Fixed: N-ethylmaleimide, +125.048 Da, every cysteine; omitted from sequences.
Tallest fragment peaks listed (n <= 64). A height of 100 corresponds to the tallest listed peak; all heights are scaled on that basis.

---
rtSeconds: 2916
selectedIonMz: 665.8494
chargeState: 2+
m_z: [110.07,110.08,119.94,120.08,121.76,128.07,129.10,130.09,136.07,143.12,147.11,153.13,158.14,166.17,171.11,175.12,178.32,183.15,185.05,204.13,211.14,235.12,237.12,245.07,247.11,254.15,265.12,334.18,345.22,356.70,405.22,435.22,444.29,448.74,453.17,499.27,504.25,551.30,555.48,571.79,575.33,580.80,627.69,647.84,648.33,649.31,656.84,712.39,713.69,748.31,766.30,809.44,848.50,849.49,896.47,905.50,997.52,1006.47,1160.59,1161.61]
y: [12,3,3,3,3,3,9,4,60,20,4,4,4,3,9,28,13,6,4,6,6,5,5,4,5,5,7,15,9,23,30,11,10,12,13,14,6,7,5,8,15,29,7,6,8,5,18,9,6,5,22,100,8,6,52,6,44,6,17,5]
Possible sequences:
* GLYTSPHMVAVR (confidence 0.99)
Mods: none; Monoisotopic mass: 1329.6863 Da; Error: -1.6 ppm; Intensity explained: 74%; Bond coverage: 9 of 11; Neutral mass: 1329.684 Da
Peak assignments: {"y1 +R": 175.12, "y3 +AV": 345.22, "y4 +V": 444.29, "y5 +M": 575.33, "y6 +H": 712.39, "y6++": 356.70, "y7 +P": 809.44, "y7++": 405.22, "y8 +S": 896.47, "y8++": 448.74, "y9 +T": 997.52, "y9++": 499.27, "y10 +Y": 1160.59, "y10++": 580.80, "b2 +GL": 171.11, "b3 +Y": 334.18, "b4 +T": 435.22, "y10-H2O++": 571.79, "b5-H2O": 504.25, "a2": 143.12, "precursor-H2O++": 656.84, "int. PH": 235.12, "int. YT-CO": 237.12, "int. YT-H2O": 247.11, "int. YT": 265.12, "immonium H": 110.07, "immonium Y": 136.07}

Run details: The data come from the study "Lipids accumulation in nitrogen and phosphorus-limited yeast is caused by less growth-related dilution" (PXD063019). Species in the dataset: Yarrowia lipolytica and Rhodotorula toruloides. Sample conditions: strain: IFO0880; material: cells; method: label-free data-dependent acquisition, Orbitrap Fusion Lumos. The digesting enzyme was trypsin. Fragmentation = HCD.